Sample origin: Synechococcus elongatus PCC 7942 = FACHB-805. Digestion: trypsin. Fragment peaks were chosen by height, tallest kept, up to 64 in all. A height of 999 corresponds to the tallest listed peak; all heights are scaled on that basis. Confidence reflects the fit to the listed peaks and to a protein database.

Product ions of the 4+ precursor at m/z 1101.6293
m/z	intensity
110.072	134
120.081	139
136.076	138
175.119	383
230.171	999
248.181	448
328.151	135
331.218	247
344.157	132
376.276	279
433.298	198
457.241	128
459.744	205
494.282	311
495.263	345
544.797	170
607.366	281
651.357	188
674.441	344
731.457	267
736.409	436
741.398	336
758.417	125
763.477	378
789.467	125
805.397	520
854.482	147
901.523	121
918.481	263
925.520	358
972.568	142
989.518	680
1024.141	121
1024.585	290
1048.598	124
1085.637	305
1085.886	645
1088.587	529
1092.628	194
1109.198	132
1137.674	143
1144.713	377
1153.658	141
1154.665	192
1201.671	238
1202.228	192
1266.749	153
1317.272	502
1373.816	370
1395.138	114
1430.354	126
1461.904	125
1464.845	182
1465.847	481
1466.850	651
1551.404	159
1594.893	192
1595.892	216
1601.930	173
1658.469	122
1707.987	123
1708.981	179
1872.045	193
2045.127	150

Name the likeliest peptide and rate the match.
[TMT6plex]-AM[Oxidation]LEDIAVLTGGQLITEDAGLK[TMT6plex]LDTTK[TMT6plex]LDQLGK[TMT6plex] (99%)

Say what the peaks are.
230.171 → whole tag
344.157 → internal TGGQ
376.276 → y1
433.298 → y2
674.441 → y4
731.457 → y9^2
741.398 → b5-64
763.477 → y15^3
789.467 → y5
805.397 → b5
854.482 → b6-64
918.481 → b6
925.520 → b7-64
989.518 → b7
1024.141 → y12^2
1024.585 → b8-64
1085.637 → precursor-64^4
1085.886 → precursor-64^4 isotope
1088.587 → b8
1109.198 → y14^2
1137.674 → b9-64
1144.713 → y15^2
1201.671 → b9
1202.228 → y16^2
1266.749 → y17^2
1317.272 → y18^2
1373.816 → y19^2
1430.354 → y20^2
1461.904 → y9
1551.404 → y23^2
1601.930 → y24^2
1658.469 → y25^2
1872.045 → b16
Probably co-isolated: [TMT6plex]-TYIEPLTPELVAQVIER (2+, m/z 1100.62): y1 175.119, b2 494.282, b3 607.366, b4 736.409, y10 1153.658, y13 1464.845